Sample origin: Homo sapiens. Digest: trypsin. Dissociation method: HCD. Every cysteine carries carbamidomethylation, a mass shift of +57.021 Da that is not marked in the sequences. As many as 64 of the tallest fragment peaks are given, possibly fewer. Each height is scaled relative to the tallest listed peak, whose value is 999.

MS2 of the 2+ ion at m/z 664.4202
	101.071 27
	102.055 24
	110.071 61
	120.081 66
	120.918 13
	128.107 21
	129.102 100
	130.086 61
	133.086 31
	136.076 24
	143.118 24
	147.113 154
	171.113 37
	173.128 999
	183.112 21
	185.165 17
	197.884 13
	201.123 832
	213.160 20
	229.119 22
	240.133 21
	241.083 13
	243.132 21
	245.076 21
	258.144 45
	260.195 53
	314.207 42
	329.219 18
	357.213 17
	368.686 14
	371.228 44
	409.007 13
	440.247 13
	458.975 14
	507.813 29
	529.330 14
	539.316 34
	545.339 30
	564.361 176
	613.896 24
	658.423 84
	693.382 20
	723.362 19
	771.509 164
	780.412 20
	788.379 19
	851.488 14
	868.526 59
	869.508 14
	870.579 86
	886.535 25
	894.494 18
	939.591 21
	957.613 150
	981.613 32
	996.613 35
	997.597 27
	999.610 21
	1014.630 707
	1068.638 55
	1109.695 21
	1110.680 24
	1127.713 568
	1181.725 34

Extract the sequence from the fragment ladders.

The precursor appears at m/z 664.4202 with charge 2+; its neutral mass is 1326.826 Da.

Here is the y series, read from the C-terminus and starting from water plus a proton (19.018):
y1 147.113: +128.095 = K
y2 260.195: +113.082 = L/I
y4 545.339: +285.144 = possibly E + R, or V + W (order not shown)
y5 658.423: +113.084 = L/I
y6 771.509: +113.086 = L/I
y7 870.579: +99.070 = V
y8 957.613: +87.034 = S
y9 1014.630: +57.017 = G
y10 1127.713: +113.083 = L/I
Remainder from the last y ion to MH+: 200.12 = possibly L/I + S, or T + V (order not shown)

The b series is read from the N-terminus and starts from a proton (1.007):
b2 201.123: +200.116 = possibly L/I + S, or T + V (order not shown)
b3 314.207: +113.084 = L/I
b4 371.228: +57.021 = G
b(n) 939.591: +568.363 = an open gap
b(n) 1068.638: +129.047 = E
b(n) 1181.725: +113.087 = L/I
Delta mass, final b ion to full peptide (MH+ minus water): 128.10 = K

The complement of y 545.339 lies 156.09 from b 939.591: R

Result: <gap 200.116>LGSVLLRELK, incomplete where a mass is shown. Each L may be isoleucine.

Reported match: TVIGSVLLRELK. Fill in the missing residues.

200.116: TV, 200.116 by calculation
Calculated mass 1326.823 Da; observed 1326.826 Da.

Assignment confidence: 99%
Assignments: imm(E) = 102.055 | y1-H2O+ = 129.102 | y1-NH3+ = 130.086 | int(IG-CO) = 143.118 | y1+ = 147.113 | int(IG) = 171.113 | a2+ = 173.128 | b2-H2O+ = 183.112 | int(VI-CO) = 185.165 | b2+ = 201.123 | int(VI) = 213.160 | int(IGS-H2O) = 240.133 | int(EL) = 243.132 | int(IGS) = 258.144 | y2+ = 260.195 | b3+ = 314.207 | int(VIGS) = 357.213 | b4+ = 371.228 | b5-H2O+ = 440.247 | y9++ = 507.813 | b6-H2O+ = 539.316 | y4+ = 545.339 | y10++ = 564.361 | y11++ = 613.896 | y5+ = 658.423 | y6+ = 771.509 | y7+ = 870.579 | b9+ = 939.591 | y8+ = 957.613 | y9-H2O+ = 996.613 | y9-NH3+ = 997.597 | y9+ = 1014.630 | b10+ = 1068.638 | y10-H2O+ = 1109.695 | y10-NH3+ = 1110.680 | y10+ = 1127.713 | b11+ = 1181.725